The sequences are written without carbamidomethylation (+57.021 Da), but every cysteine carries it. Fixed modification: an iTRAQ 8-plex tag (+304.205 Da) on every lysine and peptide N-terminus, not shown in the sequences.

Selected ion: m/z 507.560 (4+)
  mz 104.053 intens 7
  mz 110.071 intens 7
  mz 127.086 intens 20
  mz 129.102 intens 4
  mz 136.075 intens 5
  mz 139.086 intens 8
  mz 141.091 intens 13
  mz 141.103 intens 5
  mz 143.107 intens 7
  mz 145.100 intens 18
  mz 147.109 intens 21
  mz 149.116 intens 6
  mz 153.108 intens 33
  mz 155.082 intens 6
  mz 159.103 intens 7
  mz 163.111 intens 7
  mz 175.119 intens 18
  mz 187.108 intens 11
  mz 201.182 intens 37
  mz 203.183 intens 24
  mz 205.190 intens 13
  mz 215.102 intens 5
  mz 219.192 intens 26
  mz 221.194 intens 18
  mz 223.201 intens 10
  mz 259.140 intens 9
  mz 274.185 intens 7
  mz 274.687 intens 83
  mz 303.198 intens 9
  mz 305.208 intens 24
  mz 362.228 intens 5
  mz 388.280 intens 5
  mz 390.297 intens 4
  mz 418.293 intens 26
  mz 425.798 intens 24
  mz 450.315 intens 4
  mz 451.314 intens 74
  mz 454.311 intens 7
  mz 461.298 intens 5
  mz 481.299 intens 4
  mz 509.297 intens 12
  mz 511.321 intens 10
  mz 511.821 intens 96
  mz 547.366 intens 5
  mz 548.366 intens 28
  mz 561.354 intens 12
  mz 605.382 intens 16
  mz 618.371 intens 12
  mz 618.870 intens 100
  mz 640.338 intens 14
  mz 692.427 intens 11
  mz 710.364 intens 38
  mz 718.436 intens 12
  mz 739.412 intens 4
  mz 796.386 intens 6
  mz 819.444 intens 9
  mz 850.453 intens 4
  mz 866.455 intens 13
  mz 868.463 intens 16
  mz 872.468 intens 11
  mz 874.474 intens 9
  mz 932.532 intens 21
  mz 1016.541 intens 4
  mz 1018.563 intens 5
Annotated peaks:
451.314  y1
548.366  y2
274.687  y2^2
605.382  y3
303.198  y3^2
418.293  b1
425.798  b2^2
454.311  b3^2
511.821  b4^2
561.354  b5^2
618.870  b6^2
390.297  a1
127.086  GP-CO internal
155.082  GP internal
187.108  VS internal
215.102  DV internal
305.208  tag ion
First choice: LKGDVDVSGPK
Conf.: very strong
Modifications: only the fixed ones
Formula: C69[13C]21H155N22[15N]3O26
Share of listed intensity explained: 50%
Cleavages seen: 9 of 10
Species: Capra hircus
Residues the ladder does not order: V7-S8

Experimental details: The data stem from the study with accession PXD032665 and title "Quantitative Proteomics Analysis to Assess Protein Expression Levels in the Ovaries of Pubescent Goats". This sample is of Capra hircus origin. Conditions of this sample: strain: Anhui white goat; material: ovary; itraq mix: prepubertal and pubertal ovaries. Enzyme: trypsin. Instrument used: Q Exactive HF.